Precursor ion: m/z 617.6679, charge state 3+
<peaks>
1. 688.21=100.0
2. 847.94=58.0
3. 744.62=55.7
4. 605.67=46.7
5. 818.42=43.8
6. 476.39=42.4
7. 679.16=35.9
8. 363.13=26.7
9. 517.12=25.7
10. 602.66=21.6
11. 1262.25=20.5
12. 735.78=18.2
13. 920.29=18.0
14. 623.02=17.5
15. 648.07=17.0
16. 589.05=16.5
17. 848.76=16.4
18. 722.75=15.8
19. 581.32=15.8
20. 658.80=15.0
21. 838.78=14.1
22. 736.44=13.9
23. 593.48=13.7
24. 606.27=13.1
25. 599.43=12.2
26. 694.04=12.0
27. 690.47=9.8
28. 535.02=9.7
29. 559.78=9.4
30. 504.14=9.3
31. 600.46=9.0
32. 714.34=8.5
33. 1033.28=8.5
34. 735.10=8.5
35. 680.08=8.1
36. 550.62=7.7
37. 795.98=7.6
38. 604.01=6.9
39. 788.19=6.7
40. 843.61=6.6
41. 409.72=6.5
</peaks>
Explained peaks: 363.13 [y3], 409.72 [y7^2+], 476.39 [y4], 517.12 [b11^2+ or b6-18], 535.02 [b6], 581.32 [b12^2+], 589.05 [y5], 602.66 [y11^2+], 648.07 [b7], 658.80 [y12^2+], 679.16 [b14-18^2+], 688.21 [b14^2+], 690.47 [y6], 722.75 [y14^2+], 735.10 [b8], 735.78 [b15-18^2+], 744.62 [b15^2+], 788.19 [b16^2+], 818.42 [y7], 847.94 [y16^2+], 920.29 [b10], 1033.28 [b11]
Top hit: GVSYGALSNAIQTILSEK (firm)
Mods: none
Mass error: +1.8 ppm
Protein match: Latex-abundant protein (Os05g0496500, Q75K88)
Protein's organism: Oryza sativa
Precursor neutral mass: 1849.982 Da
Residues whose order the peaks leave open: G1-V2, S3-Y4, G5-A6, N9-A10, E17-K18

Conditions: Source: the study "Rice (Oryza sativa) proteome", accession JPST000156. The sample was sourced from Oryza sativa. Sample conditions: material: undifferentiated cultured cells; extract: tryptic digest; fraction: IEF fraction 4. Cleavage enzyme: trypsin. The instrument in this experiment was LTQ Orbitrap. Fragment masses are of low resolution, good to about 0.5 m/z.